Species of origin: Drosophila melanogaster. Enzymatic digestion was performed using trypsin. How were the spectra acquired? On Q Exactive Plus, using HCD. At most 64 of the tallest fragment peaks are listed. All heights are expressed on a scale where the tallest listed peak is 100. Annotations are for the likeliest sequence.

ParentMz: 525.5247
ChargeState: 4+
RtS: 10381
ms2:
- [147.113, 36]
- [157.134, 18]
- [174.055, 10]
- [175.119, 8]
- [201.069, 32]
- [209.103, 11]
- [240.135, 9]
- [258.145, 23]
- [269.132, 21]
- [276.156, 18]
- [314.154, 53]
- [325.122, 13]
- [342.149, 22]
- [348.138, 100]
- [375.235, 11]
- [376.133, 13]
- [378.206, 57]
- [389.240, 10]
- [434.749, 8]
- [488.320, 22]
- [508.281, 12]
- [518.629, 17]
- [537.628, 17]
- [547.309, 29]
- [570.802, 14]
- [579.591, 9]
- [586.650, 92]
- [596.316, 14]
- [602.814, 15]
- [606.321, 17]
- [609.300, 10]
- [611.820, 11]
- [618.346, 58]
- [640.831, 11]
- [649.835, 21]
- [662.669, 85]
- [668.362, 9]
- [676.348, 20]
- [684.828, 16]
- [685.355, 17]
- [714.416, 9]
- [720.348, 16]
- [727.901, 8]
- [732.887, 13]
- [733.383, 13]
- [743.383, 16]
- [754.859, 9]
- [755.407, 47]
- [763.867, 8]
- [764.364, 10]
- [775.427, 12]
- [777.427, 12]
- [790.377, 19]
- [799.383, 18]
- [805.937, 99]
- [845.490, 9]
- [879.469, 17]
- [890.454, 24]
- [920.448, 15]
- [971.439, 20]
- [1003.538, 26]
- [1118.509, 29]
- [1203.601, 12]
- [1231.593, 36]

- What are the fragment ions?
  147.113 y1; 276.156 y2; 389.240 y3; 547.309 y5; 618.346 y6; 755.407 y7; 378.206 y7(2+); 434.749 y8(2+); 508.281 y9(2+); 777.427 y14(2+); 805.937 y15(2+); 537.628 y15(3+); 879.469 y16(2+); 586.650 y16(3+); 662.669 y17(3+); 342.149 b2; 1231.593 b10; 258.145 y2-H2O; 314.154 a2; 1203.601 a10; 209.103 internal HA; 348.138 internal C(+125.05)F-CO; 376.133 internal C(+125.05)F

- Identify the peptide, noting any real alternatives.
  IC(+125.05)FGGIRPDFIHASAIEK
Certainty: 99%
Close rivals: none found

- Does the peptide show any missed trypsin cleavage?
  No missed cleavages.

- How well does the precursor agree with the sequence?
  The error is +1.3 ppm relative to the theoretical m/z of 525.5240.